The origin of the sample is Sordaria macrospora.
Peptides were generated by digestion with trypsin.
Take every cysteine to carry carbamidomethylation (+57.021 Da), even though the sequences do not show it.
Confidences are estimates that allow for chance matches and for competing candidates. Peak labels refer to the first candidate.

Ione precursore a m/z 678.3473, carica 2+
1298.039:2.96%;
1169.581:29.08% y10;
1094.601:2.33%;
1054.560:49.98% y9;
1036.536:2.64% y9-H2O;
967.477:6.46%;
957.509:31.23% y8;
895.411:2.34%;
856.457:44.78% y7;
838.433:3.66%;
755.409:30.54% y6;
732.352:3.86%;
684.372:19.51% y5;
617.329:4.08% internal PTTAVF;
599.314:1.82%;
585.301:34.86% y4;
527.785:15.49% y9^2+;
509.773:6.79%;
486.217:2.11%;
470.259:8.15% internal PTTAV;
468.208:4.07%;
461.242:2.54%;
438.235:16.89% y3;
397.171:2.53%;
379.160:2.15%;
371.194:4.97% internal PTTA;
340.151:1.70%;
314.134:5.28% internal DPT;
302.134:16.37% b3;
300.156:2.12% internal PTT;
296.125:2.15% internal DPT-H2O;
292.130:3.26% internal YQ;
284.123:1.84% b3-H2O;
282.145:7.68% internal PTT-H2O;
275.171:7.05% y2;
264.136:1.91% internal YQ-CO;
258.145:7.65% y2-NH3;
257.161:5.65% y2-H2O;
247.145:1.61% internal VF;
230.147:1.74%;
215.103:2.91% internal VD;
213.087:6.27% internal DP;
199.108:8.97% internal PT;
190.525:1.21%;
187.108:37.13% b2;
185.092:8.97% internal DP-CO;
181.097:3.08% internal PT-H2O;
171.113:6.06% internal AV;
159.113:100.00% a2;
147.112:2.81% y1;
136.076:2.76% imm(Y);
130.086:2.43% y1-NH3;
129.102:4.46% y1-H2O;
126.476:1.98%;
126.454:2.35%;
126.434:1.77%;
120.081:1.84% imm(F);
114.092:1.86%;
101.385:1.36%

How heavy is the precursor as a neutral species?
With 1.00728 as the proton mass, (m/z − 1.00728) × 2 = 1354.680 Da.

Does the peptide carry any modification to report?
Negative.

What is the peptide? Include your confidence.
SVDPTTAVFYQK [0.99]

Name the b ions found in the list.
b2 and b3.

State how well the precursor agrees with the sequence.
We calculate m/z 678.3457, so the error is +2.3 ppm.

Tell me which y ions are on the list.
y1, y2, y3, y4, y5, y6, y7, y8, y9 and y10.